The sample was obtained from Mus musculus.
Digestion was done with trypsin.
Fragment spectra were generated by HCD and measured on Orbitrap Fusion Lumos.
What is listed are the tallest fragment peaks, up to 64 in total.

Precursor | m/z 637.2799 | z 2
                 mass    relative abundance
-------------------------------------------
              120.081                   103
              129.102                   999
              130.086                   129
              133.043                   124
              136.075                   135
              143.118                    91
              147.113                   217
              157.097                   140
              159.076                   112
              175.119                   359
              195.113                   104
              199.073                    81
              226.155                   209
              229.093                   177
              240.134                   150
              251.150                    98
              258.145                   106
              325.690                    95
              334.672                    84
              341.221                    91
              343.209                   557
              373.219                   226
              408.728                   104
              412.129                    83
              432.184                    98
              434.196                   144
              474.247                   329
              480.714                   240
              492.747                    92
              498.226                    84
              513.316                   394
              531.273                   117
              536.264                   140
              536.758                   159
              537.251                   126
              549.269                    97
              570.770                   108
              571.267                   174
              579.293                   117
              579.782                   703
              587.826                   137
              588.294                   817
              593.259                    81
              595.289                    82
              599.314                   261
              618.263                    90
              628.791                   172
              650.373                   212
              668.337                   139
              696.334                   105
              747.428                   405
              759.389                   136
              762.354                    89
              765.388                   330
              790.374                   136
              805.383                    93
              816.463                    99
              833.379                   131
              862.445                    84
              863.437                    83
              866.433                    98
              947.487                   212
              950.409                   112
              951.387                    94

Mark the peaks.
175.119 y1 | 343.209 y3 | 513.316 y5 | 650.373 y6 | 325.690 y6++ | 747.428 y7 | 229.093 b2 | 408.728 y8-H3PO4++ | 947.487 y9-H3PO4 | 474.247 y9-H3PO4++ | 531.273 y10-H3PO4++ | 833.379 b8-H3PO4 | 588.294 precursor-H3PO4++

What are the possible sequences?
NNMS(+79.97)PHGIPAR (confident)

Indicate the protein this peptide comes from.
Metastasis-associated protein MTA1 (Mta1, Q8K4B0), residues 446 to 456.

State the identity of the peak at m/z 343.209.
The signal at m/z 343.209 is annotated y3: the last 3 residues (PAR), charge 1+.